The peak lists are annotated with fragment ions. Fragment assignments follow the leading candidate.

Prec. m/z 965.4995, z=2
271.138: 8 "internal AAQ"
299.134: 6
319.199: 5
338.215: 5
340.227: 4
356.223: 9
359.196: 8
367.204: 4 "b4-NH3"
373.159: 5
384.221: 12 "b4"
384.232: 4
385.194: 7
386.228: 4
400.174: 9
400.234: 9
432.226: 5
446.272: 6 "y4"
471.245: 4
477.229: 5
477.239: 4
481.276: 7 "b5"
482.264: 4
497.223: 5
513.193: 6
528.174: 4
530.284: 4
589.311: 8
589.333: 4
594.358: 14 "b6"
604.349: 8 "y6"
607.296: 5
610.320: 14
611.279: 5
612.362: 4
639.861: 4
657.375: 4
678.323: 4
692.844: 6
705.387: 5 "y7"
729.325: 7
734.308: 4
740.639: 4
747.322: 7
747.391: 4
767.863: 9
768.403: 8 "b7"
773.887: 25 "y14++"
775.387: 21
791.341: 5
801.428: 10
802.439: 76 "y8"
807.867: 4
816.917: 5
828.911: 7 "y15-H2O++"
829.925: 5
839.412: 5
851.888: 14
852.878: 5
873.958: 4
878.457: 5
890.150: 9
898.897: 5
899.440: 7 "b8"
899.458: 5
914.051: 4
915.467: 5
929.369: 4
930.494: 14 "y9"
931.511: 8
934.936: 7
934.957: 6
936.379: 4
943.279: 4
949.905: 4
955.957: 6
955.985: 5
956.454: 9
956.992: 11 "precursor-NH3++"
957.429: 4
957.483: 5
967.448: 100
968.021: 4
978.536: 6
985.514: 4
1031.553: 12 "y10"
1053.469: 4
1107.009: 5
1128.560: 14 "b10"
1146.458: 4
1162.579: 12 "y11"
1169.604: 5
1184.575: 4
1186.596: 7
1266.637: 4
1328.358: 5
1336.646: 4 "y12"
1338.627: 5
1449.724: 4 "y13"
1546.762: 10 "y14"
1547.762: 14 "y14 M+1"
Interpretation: LAAQPLC(pam)MTQPTASGTLR
Probability: 0.99
Modified residues: propionamide on C7
Elemental formula: C81H140N24O26S2
Error: +1.7 ppm
Share of listed intensity explained: 34%
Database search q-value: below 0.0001
Protein match: Rhotekin (RTKN, Q9BST9)
Taxon: Homo sapiens

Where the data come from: Sample species: Homo sapiens. The sample: material: cerebral cortex; clinical group: chronic traumatic encephalopathy; extract: sarkosyl-insoluble fraction. The enzyme used for digestion was trypsin. Acquisition was done on timsTOF Pro.